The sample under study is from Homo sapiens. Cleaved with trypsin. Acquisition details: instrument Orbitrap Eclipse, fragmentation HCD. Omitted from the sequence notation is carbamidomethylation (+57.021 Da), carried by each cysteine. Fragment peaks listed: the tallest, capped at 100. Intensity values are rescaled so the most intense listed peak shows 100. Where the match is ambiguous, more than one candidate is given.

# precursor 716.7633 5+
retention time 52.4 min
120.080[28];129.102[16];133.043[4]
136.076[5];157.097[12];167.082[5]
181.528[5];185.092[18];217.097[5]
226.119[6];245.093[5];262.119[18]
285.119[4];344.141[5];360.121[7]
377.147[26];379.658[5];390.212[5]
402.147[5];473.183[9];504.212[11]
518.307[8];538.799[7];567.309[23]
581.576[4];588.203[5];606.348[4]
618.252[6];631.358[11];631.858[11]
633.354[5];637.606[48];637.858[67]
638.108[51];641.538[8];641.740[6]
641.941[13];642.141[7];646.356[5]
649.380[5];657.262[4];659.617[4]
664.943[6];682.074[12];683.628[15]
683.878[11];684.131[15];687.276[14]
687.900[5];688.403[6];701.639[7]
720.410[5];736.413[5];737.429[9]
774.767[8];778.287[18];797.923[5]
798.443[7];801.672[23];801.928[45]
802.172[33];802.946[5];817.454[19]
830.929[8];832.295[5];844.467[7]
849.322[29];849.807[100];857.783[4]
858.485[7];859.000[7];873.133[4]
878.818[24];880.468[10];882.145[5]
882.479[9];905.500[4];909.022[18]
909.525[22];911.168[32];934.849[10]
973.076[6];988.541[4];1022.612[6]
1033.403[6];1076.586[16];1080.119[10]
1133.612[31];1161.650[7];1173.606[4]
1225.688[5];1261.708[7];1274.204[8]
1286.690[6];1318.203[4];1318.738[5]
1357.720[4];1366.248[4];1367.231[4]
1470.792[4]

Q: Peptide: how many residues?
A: Number of residues: 33.

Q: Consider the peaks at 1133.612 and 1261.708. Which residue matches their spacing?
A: The distance between the peaks is 128.096, which fits the residue mass of lysine (K), 128.095.

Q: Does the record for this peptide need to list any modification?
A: No modification to report.

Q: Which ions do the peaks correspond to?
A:
120.080,imm(F)
133.043,imm(C(cam))
136.076,imm(Y)
157.097,internal PS-CO
167.082,internal PS-H2O
185.092,internal PS
226.119,internal PGA
245.093,b2-NH3
262.119,b2
360.121,b3-NH3
377.147,b3
390.212,y3
402.147,internal PSGC
473.183,internal PSGCA
504.212,internal PGAYD
518.307,y4
538.799,y9++
567.309,y10++
606.348,y16+++
618.252,b6
631.358,y11++
631.858,y11++ iso1
641.538,y30^5
641.740,y30^5 iso1
641.941,y30^5 iso2
642.141,y30^5 iso3
682.074,y18+++
687.900,y12++
688.403,y12++ iso1
720.410,y19+++
737.429,y13++
774.767,y20+++
778.287,b7
798.443,y21+++
817.454,y22+++
832.295,b8-NH3
849.322,b8
849.807,y23+++
878.818,y24+++
880.468,y7
909.022,y16++
909.525,y16++ iso1
911.168,y25+++
934.849,y26+++
973.076,y17++
1022.612,y18++
1033.403,b10
1076.586,y9
1080.119,y19++
1133.612,y10
1161.650,y20++
1225.688,y22++
1261.708,y11
1274.204,y23++
1366.248,y25++

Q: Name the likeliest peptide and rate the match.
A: FNDPSGCAPSPGAYDVKTLEVLKGPVSFQKSQR, probability 0.99